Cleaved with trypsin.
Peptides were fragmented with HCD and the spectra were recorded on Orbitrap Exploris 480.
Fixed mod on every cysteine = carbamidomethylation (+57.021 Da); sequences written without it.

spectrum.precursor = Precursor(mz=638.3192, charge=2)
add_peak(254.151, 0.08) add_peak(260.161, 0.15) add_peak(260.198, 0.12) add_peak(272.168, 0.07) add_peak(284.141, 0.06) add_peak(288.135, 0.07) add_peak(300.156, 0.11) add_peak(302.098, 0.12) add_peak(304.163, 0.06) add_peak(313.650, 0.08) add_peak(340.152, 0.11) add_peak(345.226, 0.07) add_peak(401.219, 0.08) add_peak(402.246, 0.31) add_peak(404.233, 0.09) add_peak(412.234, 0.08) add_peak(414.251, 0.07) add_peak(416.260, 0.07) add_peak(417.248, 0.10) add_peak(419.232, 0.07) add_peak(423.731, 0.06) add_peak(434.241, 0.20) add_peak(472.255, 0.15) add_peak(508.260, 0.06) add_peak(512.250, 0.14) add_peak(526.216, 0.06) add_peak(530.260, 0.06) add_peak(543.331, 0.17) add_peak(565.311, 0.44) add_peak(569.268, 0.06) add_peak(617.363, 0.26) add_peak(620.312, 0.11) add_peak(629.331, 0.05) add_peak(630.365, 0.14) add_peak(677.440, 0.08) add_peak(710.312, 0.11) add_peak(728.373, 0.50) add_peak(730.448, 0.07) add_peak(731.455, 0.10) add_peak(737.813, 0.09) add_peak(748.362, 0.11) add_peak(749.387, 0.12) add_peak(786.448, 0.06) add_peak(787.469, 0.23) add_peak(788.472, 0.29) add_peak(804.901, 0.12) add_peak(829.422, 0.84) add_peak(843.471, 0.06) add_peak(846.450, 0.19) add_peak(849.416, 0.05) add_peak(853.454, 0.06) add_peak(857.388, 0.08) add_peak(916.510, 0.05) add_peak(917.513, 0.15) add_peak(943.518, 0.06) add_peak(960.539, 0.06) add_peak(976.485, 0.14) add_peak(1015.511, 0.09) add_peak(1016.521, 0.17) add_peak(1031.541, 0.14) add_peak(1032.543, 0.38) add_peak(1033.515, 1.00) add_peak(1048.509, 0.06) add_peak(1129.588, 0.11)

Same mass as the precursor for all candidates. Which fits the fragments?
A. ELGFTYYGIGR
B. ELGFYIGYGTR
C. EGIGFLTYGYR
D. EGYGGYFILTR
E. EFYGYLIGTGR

A

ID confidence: 0.99
Peak assignments: 300.156 (b3+), 345.226 (y3+), 402.246 (y4+), 419.232 (int. LGFT), 508.260 (y9-H2O++), 530.260 (b5-H2O+), 565.311 (y5+), 728.373 (y6+), 829.422 (y7+), 976.485 (y8+), 1015.511 (y9-H2O+), 1033.515 (y9+)
Further peaks fit a co-eluting peptide: ELDEGLSILER (2+), giving 304.163 (y2+), 417.248 (y3+), 617.363 (y5+), 730.448 (y6+), 787.469 (y7+), 916.510 (y8+), 1031.541 (y9+)